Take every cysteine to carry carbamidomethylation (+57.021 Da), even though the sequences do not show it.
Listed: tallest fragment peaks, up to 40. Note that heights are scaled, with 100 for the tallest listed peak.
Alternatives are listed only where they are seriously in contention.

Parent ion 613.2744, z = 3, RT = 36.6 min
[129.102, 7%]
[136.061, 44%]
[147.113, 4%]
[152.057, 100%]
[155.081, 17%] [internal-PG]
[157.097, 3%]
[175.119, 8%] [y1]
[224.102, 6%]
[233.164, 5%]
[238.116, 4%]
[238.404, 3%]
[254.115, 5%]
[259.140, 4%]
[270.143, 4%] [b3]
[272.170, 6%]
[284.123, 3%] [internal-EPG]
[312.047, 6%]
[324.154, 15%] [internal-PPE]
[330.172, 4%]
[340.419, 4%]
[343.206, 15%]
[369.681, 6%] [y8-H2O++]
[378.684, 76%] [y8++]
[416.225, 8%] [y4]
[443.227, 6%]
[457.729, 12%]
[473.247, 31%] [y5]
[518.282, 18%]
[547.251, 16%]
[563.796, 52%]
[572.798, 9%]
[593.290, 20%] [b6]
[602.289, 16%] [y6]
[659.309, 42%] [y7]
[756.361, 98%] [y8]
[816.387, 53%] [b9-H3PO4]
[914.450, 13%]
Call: TPAPPEPGS(ph)PAPGEGPSGR (confident)
Calculated monoisotopic mass: 1836.8044 Da; Share of listed intensity explained: 53%; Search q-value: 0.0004; Protein: TCF3 fusion partner (TFPT, P0C1Z6); Residues: 172-190; Protein's organism: Homo sapiens; Neutral mass: 1836.801 Da

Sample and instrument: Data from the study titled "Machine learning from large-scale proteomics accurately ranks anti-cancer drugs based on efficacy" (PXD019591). Material from Homo sapiens was analysed. Conditions of this sample: material: cancer cell line. The digest was prepared with trypsin. The mass spectrometer used for acquisition was Q Exactive Plus.